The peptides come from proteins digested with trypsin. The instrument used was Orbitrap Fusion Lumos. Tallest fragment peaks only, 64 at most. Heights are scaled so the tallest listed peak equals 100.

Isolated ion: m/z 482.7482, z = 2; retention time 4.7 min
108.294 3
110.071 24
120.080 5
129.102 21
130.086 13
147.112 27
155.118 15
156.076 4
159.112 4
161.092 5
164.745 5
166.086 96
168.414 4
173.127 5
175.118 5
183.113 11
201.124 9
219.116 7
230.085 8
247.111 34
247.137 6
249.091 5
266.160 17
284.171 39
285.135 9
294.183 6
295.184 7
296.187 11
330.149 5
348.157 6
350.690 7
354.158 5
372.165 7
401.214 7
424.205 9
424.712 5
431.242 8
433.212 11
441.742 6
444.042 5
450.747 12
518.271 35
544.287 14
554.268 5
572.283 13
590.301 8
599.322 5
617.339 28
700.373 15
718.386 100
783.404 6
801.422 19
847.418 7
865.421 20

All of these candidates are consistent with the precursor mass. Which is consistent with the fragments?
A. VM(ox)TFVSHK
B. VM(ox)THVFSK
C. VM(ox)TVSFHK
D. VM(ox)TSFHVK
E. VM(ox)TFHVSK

Select C (VM(ox)TVSFHK). The number of matched b and y ions is 8 for A, 7 for B, 10 for C, 7 for D and 7 for E.

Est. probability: 0.99
Fragment assignments:
  110.071 imm H
  120.080 imm F
  129.102 y1-H2O
  130.086 y1-NH3
  147.112 y1
  173.127 internal-TV-CO
  183.113 b2-CH4SO
  201.124 internal-TV
  219.116 a2
  247.111 b2
  249.091 internal-M(ox)T
  266.160 y2-H2O
  284.171 y2
  285.135 internal-FH
  330.149 b3-H2O
  348.157 b3
  350.690 y6-H2O++
  354.158 internal-SFH-H2O
  372.165 internal-SFH
  401.214 y7-CH4SO++
  424.205 y7-H2O++
  431.242 y3
  433.212 y7++
  450.747 precursor-CH4SO++
  518.271 y4
  617.339 y5
  700.373 y6-H2O
  718.386 y6
  801.422 y7-CH4SO
  847.418 y7-H2O
  865.421 y7